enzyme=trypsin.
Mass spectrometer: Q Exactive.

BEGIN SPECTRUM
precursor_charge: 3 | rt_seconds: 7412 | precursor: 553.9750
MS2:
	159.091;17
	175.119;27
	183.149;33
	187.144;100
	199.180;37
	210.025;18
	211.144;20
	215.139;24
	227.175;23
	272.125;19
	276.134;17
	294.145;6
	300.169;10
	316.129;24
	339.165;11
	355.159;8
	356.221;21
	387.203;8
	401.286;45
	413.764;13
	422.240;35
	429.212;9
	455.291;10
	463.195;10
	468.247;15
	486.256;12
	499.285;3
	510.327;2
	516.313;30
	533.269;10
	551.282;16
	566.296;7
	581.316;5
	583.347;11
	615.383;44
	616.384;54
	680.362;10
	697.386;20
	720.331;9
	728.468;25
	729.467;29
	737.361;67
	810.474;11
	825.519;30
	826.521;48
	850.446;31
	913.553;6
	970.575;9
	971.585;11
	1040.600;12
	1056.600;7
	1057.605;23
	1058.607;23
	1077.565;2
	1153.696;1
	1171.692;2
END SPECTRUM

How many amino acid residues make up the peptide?
Peptide length = 13 residues.

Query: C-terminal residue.
Lysine, K.

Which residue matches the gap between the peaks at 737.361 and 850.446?
The step is 113.085; leucine or isoleucine (L/I) has residue mass 113.084 and matches it.

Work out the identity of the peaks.
* 422.240 = y3
* 551.282 = y4
* 737.361 = y5
* 850.446 = y6
* 1077.565 = y8
* 227.175 = b2
* 356.221 = b3
* 455.291 = b4
* 583.347 = b5
* 697.386 = b6
* 810.474 = b7
* 533.269 = y4-H2O
* 720.331 = y5-NH3
* 680.362 = b6-NH3
* 199.180 = a2
* 429.212 = internal-IWE
* 463.195 = internal-WEF
* 159.091 = immonium W

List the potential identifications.
1) IIEVQNLIWEFQK | 99%

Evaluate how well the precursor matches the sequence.
Calculated m/z: 553.9750; error: 0.0 ppm.

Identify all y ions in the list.
y3, y4, y5, y6 and y8.